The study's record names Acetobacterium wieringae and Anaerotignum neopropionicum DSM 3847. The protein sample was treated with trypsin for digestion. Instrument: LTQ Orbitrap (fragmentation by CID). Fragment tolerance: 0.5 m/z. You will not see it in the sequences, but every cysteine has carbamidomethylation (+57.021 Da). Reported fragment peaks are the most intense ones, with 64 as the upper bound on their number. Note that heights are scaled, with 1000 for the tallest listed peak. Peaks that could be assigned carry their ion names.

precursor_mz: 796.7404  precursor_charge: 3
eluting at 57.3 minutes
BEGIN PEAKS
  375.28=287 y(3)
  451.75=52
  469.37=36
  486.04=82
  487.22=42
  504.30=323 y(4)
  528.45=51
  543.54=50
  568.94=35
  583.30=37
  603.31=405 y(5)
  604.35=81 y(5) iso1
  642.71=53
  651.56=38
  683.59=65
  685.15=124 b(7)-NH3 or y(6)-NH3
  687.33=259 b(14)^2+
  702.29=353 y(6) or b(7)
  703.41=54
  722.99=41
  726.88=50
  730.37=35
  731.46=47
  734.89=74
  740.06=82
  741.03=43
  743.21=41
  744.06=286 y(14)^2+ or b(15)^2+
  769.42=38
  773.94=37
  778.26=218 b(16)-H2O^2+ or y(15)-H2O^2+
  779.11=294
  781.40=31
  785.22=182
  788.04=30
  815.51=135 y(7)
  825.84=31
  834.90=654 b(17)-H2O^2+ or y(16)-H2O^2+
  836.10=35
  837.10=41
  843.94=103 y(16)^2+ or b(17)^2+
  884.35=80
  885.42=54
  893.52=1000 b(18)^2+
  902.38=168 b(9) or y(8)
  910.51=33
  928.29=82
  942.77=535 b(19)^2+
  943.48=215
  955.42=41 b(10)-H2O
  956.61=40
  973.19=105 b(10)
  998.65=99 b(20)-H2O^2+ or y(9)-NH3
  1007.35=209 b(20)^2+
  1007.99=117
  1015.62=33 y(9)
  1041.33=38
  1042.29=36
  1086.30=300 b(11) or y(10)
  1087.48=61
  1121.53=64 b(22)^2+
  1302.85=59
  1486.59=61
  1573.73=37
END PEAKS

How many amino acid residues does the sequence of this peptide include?
Length: 23 residues.

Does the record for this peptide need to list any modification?
The answer is no.

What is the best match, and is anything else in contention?
SGDAQDQLSAISEALSLVVENNK
Chance of being right: 99%
Runners-up: none found

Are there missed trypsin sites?
Count: 0.

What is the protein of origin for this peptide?
Methyl-accepting chemotaxis protein (FXB42_02105, A0A5D0WXC3, Acetobacterium wieringae), residues 95 to 117; it is shared, with other genes numbering 2.